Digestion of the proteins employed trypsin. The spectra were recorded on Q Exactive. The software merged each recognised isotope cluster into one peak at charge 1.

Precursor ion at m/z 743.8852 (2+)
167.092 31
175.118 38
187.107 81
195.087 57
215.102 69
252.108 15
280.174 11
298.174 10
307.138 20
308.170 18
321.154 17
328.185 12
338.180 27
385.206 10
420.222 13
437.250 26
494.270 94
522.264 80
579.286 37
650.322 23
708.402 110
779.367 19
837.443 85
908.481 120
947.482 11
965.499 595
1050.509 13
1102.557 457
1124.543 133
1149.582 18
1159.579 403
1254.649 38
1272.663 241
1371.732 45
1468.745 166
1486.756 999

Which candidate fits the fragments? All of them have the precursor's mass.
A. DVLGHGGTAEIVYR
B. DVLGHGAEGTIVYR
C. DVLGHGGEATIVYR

Result: B, DVLGHGAEGTIVYR.

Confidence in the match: very strong, 99%
Identified fragments:
175.12  y1
338.18  y2
437.25  y3
708.40  y6
837.44  y7
908.48  y8
965.50  y9
1102.56  y10
1159.58  y11
1272.66  y12
1371.73  y13
215.10  b2
328.19  b3
385.21  b4
522.26  b5
579.29  b6
650.32  b7
779.37  b8
1050.51  b11
1149.58  b12
321.15  y2-NH3
420.22  y3-NH3
947.48  y9-H2O
1254.65  y12-H2O
187.11  a2
494.27  a5
1486.76  precursor
167.09  GH-CO internal
195.09  GH internal
252.11  GHG internal
308.17  LGH internal